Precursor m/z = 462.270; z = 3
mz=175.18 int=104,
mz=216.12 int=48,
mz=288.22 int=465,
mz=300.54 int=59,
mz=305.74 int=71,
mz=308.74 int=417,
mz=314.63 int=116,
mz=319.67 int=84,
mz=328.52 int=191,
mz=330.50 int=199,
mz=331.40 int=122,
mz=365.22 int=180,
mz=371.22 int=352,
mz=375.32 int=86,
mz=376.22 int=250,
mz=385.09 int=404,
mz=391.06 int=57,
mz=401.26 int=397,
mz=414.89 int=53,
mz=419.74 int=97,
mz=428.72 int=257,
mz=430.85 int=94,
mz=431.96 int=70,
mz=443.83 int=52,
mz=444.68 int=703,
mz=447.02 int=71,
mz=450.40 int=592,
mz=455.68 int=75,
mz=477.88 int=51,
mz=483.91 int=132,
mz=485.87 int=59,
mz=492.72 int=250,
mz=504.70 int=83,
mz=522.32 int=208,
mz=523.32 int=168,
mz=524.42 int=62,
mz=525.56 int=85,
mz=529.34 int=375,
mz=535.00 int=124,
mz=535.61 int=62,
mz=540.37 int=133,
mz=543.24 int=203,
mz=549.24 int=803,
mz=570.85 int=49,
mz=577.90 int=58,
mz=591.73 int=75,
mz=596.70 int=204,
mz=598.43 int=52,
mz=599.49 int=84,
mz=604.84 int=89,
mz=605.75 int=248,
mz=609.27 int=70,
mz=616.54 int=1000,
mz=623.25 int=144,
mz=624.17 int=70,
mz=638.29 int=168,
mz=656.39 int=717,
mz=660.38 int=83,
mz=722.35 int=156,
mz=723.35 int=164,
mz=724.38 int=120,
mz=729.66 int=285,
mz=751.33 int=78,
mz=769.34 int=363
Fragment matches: y(1)+ 175.18; y(2)+ 288.22; y(3)+ 401.26; y(4)+ 529.34; y(5)++ 308.74; y(6)++ 365.22; b(4)+ 543.24; b(5)+ 656.39; b(6)+ 769.34; b(6)++ 385.09; b(7)++ 428.72; b(8)++ 492.72; b(9)++ 549.24; b(10)++ 605.75; b(5)-H2O+ 638.29; b(5)-H2O++ 319.67; b(6)-H2O++ 376.22; b(8)-H2O++ 483.91; b(9)-H2O++ 540.37
Proposed peptide: ERQEIISQLIR (prob. 99%)
Mods: none | Calculated mass: 1383.7834 Da | Share of listed intensity explained: 47% | Bonds covered: 7 of 10 | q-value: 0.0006 | Precursor neutral mass: 1383.788 Da

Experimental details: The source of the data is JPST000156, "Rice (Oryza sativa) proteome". Sample origin: Oryza sativa. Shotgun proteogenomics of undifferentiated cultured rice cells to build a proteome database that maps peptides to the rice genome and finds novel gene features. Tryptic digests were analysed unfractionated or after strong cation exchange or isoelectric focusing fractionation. Sample details: material: undifferentiated cultured cells; extract: tryptic digest; fraction: IEF fraction 4. Digestion protease: trypsin. The spectra were recorded on LTQ Orbitrap. The fragment scans are low resolution (about ±0.5 m/z).